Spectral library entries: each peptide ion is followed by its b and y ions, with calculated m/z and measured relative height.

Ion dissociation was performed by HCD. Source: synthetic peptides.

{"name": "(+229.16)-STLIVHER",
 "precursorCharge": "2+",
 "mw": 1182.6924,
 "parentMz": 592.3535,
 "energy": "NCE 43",
 "peak_mz": [175.119, 304.162, 317.202, 418.250, 440.776, 441.220, 505.298, 531.334, 540.289, 644.418, 653.373, 743.486, 766.457, 867.505, 880.545],
 "h": [82, 12, 18, 33, 5, 12, 2, 87, 10, 100, 9, 55, 8, 8, 4],
 "annotation": ["y1", "y2", "b1", "b2", "b6²⁺", "y3", "b7²⁺", "b3", "y4", "b4", "y5", "b5", "y6", "y7", "b6"]}

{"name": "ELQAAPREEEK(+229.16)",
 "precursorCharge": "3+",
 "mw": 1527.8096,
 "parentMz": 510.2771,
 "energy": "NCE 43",
 "peak_mz": [376.276, 460.256, 505.318, 508.782, 544.301, 579.819, 634.361, 643.849, 763.404],
 "h": [34, 7, 19, 69, 52, 100, 13, 47, 17],
 "annotation": ["y1", "y5²⁺", "y2", "y6²⁺", "y7²⁺", "y8²⁺", "y3", "y9²⁺", "y4"]}

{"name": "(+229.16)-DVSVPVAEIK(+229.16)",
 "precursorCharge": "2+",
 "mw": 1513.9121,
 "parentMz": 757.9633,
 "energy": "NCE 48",
 "peak_mz": [345.197, 376.276, 443.284, 444.266, 489.360, 531.298, 618.402, 630.366, 689.440, 727.419, 788.508, 826.487, 885.561],
 "h": [100, 30, 4, 43, 15, 71, 4, 16, 7, 3, 1, 2, 6],
 "annotation": ["b1", "y1", "y6²⁺", "b2", "y2", "b3", "y3", "b4", "y4", "b5", "y5", "b6", "y6"]}

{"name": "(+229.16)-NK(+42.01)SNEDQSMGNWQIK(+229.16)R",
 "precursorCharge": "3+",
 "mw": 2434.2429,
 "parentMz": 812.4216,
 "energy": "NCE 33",
 "peak_mz": [175.119, 266.692, 323.234, 344.213, 358.200, 387.263, 422.722, 480.235, 480.303, 514.319, 532.377, 537.325, 544.265, 565.835, 587.781, 601.351, 631.355, 645.461, 674.872, 715.394, 738.901, 773.519, 796.414, 831.873, 844.436, 860.936, 917.957, 959.463, 961.473, 1046.526, 1073.642, 1087.522, 1130.663, 1131.073, 1174.554, 1261.704, 1305.594, 1348.736, 1362.616],
 "h": [71, 6, 6, 49, 3, 9, 11, 7, 15, 51, 13, 9, 3, 16, 13, 26, 10, 10, 11, 21, 100, 9, 23, 3, 30, 4, 3, 74, 25, 6, 3, 12, 13, 19, 9, 4, 4, 4, 4],
 "annotation": ["y1", "y2²⁺", "y3²⁺", "b1", "b4²⁺", "y4²⁺", "b5²⁺", "b6²⁺", "y5²⁺", "b2", "y2", "y6²⁺", "b7²⁺", "y7²⁺", "b8²⁺", "b3", "y8²⁺", "y3", "y9²⁺", "b4", "y10²⁺", "y4", "y11²⁺", "b12²⁺", "b5", "y12²⁺", "y13²⁺", "b6", "y14²⁺", "y15²⁺", "y6", "b7", "y7", "b15²⁺", "b8", "y8", "b9", "y9", "b10"]}

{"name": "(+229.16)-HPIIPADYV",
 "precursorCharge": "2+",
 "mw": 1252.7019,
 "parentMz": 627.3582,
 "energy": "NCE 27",
 "peak_mz": [118.086, 281.150, 345.729, 367.229, 394.255, 396.177, 429.774, 487.287, 564.266, 568.819, 577.366, 677.350, 690.450, 858.540, 973.567, 1136.630],
 "h": [1, 15, 13, 14, 5, 2, 4, 62, 47, 10, 19, 8, 100, 6, 25, 2],
 "annotation": ["y1", "y2", "b4²⁺", "b1", "b5²⁺", "y3", "b6²⁺", "b7²⁺", "y5", "b8²⁺", "b3", "y6", "b4", "b6", "b7", "b8"]}

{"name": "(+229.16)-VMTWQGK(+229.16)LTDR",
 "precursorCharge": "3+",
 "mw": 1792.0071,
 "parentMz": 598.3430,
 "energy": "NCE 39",
 "peak_mz": [175.119, 290.146, 329.239, 391.194, 459.782, 460.279, 504.278, 523.811, 561.327, 645.376, 667.375, 701.918, 732.895, 747.406, 752.442, 809.955, 918.557],
 "h": [100, 5, 37, 5, 5, 26, 4, 4, 39, 21, 13, 9, 29, 9, 5, 37, 6],
 "annotation": ["y1", "y2", "b1", "y3", "y6²⁺", "b2", "y4", "y7²⁺", "b3", "b7²⁺", "y9²⁺", "b8²⁺", "y10²⁺", "b4", "b9²⁺", "b10²⁺", "y6"]}

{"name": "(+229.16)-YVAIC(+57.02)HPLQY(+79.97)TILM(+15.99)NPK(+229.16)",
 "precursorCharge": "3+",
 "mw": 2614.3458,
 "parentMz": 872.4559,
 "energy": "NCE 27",
 "peak_mz": [376.276, 393.234, 473.328, 487.260, 492.302, 535.786, 587.371, 592.328, 656.358, 676.423, 716.859, 734.407, 777.872, 821.927, 828.396, 836.454, 847.491, 884.938, 890.457, 941.480, 960.575, 973.513, 1014.998, 1061.623, 1072.020, 1304.652],
 "h": [23, 5, 100, 27, 6, 5, 56, 50, 59, 12, 5, 42, 40, 78, 58, 25, 66, 69, 10, 81, 11, 67, 33, 13, 44, 12],
 "annotation": ["y1", "b1", "y2", "b6²⁺", "b2", "b7²⁺", "y3", "b8²⁺", "b9²⁺", "b4", "y9²⁺", "y4", "b10²⁺", "y11²⁺", "b11²⁺", "b5", "y5", "b12²⁺", "y12²⁺", "b13²⁺", "y6", "b6", "b14²⁺", "y7", "b15²⁺", "y8"]}

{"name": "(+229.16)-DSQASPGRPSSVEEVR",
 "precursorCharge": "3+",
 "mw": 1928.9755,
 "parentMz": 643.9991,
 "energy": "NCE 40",
 "peak_mz": [175.119, 274.187, 316.174, 345.197, 403.230, 432.229, 451.733, 514.770, 529.783, 560.288, 563.296, 606.820, 631.325, 650.336, 685.855, 699.862, 718.357, 749.884, 764.384, 793.400, 805.405, 815.410, 828.905, 872.431, 878.439, 902.458, 1028.532],
 "h": [68, 100, 2, 26, 13, 12, 3, 15, 1, 40, 1, 6, 40, 12, 15, 8, 48, 2, 26, 20, 11, 27, 19, 8, 4, 53, 1],
 "annotation": ["y1", "y2", "y5²⁺", "b1", "y3", "b2", "y8²⁺", "b8²⁺", "y9²⁺", "b3", "b9²⁺", "y11²⁺", "b4", "y12²⁺", "y13²⁺", "b12²⁺", "b5", "y14²⁺", "b13²⁺", "y15²⁺", "y7", "b6", "b14²⁺", "b7", "b15²⁺", "y8", "b8"]}

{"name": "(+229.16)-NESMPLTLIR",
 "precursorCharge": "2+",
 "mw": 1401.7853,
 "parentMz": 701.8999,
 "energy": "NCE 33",
 "peak_mz": [175.119, 288.203, 344.213, 401.287, 473.256, 502.335, 560.288, 691.328, 712.472, 788.381, 843.512, 901.465, 930.544, 1002.513, 1059.587, 1115.597, 1228.681],
 "h": [90, 8, 30, 7, 46, 5, 27, 100, 38, 2, 11, 24, 35, 25, 19, 22, 19],
 "annotation": ["y1", "y2", "b1", "y3", "b2", "y4", "b3", "b4", "y6", "b5", "y7", "b6", "y8", "b7", "y9", "b8", "b9"]}

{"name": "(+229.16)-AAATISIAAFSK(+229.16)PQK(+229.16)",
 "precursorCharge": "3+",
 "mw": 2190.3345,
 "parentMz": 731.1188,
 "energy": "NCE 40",
 "peak_mz": [301.207, 372.244, 376.276, 443.282, 479.826, 504.334, 523.342, 544.329, 596.876, 601.387, 632.395, 657.413, 667.913, 724.456, 744.445, 767.971, 795.985, 824.514, 857.529, 875.037, 908.540, 910.556, 928.567, 946.074, 958.645, 999.604, 1045.677, 1146.672, 1192.745, 1233.704, 1263.782, 1334.820, 1447.904, 1534.936],
 "h": [30, 28, 29, 30, 6, 8, 7, 48, 8, 100, 6, 26, 7, 3, 42, 6, 8, 3, 11, 3, 1, 2, 21, 1, 7, 16, 11, 6, 9, 4, 8, 9, 2, 4],
 "annotation": ["b1", "b2", "y1", "b3", "y4²⁺", "y2", "y5²⁺", "b4", "y6²⁺", "y3", "y7²⁺", "b5", "y8²⁺", "y9²⁺", "b6", "y10²⁺", "b12²⁺", "y11²⁺", "b7", "y12²⁺", "b14²⁺", "y13²⁺", "b8", "y14²⁺", "y4", "b9", "y5", "b10", "y6", "b11", "y7", "y8", "y9", "y10"]}